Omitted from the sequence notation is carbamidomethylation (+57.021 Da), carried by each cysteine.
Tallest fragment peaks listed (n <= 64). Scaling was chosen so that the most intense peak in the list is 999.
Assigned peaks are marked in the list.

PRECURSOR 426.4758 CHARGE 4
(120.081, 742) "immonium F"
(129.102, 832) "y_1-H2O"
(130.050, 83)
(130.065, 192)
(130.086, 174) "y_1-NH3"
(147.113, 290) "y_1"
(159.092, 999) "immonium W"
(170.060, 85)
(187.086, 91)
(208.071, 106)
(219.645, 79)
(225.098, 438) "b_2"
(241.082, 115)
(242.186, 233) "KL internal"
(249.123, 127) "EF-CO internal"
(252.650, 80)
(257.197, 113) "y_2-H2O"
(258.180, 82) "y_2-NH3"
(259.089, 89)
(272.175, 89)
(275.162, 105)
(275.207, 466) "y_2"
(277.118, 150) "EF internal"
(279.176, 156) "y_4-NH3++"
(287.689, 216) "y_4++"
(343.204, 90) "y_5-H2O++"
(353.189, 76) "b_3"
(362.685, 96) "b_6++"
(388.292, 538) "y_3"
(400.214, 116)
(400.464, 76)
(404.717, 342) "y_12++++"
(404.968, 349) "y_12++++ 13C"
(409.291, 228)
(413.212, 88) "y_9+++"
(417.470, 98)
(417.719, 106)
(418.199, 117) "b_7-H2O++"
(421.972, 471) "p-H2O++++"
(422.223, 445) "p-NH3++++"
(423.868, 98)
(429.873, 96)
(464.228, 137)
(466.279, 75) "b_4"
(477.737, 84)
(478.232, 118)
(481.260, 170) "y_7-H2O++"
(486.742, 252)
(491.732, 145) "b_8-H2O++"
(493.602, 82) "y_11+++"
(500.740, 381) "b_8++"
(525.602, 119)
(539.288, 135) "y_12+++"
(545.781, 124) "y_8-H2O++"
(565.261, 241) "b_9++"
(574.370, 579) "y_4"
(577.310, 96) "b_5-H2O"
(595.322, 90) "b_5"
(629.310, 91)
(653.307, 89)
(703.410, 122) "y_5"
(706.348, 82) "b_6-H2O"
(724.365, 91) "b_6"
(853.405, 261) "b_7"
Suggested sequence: SHKLEEEFEWLKK (very strong, 99%)
Modifications: none
Chemical formula: C79H119N19O23
Precursor error: +0.9 ppm
Share of listed intensity explained: 78%
Observed mass: 1701.874 Da
Stretches of unproven order: none

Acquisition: The sample comes from Homo sapiens. The protein sample was treated with trypsin for digestion. Fragmentation mode: HCD.